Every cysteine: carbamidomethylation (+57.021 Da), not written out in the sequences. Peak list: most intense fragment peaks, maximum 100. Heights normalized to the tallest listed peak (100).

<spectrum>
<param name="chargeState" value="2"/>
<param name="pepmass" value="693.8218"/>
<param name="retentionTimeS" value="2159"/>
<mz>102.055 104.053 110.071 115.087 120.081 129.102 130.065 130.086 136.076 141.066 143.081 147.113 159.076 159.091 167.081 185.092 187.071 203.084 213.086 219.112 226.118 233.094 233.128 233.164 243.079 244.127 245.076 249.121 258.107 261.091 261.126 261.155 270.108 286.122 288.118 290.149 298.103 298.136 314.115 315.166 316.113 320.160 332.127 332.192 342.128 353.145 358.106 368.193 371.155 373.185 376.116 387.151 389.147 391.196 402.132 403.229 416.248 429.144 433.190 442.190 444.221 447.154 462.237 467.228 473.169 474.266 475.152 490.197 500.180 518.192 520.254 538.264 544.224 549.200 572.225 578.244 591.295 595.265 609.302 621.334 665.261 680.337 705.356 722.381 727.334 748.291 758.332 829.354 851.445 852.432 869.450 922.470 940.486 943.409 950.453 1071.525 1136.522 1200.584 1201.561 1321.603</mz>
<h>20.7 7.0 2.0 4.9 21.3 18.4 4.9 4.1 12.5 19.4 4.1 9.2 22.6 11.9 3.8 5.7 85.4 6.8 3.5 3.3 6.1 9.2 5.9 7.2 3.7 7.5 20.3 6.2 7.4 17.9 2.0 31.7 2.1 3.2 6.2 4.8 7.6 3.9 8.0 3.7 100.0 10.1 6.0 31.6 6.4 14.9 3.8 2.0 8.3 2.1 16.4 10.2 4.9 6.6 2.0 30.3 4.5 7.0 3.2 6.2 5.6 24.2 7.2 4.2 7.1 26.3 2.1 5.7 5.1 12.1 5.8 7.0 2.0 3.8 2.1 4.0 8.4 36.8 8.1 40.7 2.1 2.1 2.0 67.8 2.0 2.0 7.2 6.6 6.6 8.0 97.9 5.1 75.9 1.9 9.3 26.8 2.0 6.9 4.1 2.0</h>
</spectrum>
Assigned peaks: 147.11 y1, 261.16 y2, 332.19 y3, 403.23 y4, 474.27 y5, 621.33 y6, 722.38 y7, 869.45 y8, 940.49 y9, 1071.53 y10, 187.07 b2, 316.11 b3, 447.15 b4, 518.19 b5, 665.26 b6, 129.10 y1-18, 130.09 y1-17, 244.13 y2-17, 315.17 y3-17, 705.36 y7-17, 851.45 y8-18, 922.47 y9-18, 462.24 y9-17^2, 298.10 b3-18, 429.14 b4-18, 500.18 b5-18, 748.29 b7-18, 159.08 a2, 288.12 a3, 490.20 a5, 115.09 int(AA-28), 143.08 int(AA), 203.08 int(MA), 219.11 int(AF), 233.09 int(EM-28), 243.08 int(EM-18), 245.08 int(DE), 249.12 int(FT), 261.09 int(EM), 290.15 int(FAA), 314.12 int(EMA-18), 320.16 int(AFT), 332.13 int(EMA), 358.11 int(DEM-18), 376.12 int(DEM), 391.20 int(TFAA), 467.23 int(AFTF), 102.06 imm(E), 104.05 imm(M), 120.08 imm(F)
Sequence: ADEMAFTFAAANK [very high, 99%]
Molecular formula: C61H91N15O20S
Calculated monoisotopic mass: 1385.6286 Da
Precursor error: +0.4 ppm
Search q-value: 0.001
Source protein: F-ATPase delta subunit (NEZAVI_LOCUS3128, A0A9P0E967)
Residues: 28-40
Organism: Nezara viridula
Measured neutral mass: 1385.629 Da
Cleavage: one end was not made by the enzyme
Stretches of unproven order: A1-D2

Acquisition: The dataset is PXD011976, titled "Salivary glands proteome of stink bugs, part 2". Derived from Nezara viridula. Conditions of this sample: material: salivary glands; sex and stage: mature female; extract: soluble protein extract, trypsin digest. Digestion was done with trypsin. Instrument of acquisition: Q Exactive Plus.